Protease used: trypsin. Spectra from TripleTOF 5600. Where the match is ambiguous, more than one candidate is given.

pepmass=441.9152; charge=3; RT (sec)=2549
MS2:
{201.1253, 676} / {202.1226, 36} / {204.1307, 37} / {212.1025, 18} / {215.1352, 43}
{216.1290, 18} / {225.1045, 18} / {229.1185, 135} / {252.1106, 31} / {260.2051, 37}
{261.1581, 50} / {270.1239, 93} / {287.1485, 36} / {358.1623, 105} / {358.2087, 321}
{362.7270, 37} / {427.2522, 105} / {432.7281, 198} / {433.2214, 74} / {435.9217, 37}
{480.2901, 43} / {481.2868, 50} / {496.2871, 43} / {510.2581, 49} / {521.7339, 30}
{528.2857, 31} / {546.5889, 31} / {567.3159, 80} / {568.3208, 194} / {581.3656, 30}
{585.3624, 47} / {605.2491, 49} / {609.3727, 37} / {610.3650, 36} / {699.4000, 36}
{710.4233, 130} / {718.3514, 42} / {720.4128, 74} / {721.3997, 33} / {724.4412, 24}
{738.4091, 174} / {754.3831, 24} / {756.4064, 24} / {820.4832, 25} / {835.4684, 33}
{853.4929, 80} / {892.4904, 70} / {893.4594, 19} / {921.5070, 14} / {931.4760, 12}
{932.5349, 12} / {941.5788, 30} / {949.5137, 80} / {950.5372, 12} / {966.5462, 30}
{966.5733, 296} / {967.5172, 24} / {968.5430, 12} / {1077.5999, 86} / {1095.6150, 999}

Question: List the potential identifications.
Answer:
1) DLEIERPIPGGK, 99%

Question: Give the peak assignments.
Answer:
201.1253 a2
204.1307 y2
212.1025 internal-PGG
229.1185 b2
261.1581 y3
358.1623 b3
358.2087 y4
362.7270 y7^2
427.2522 y8^2
496.2871 internal-IERP
724.4412 y7
835.4684 y8-18
853.4929 y8
949.5137 b8-17
966.5733 y9
1077.5999 y10-18
1095.6150 y10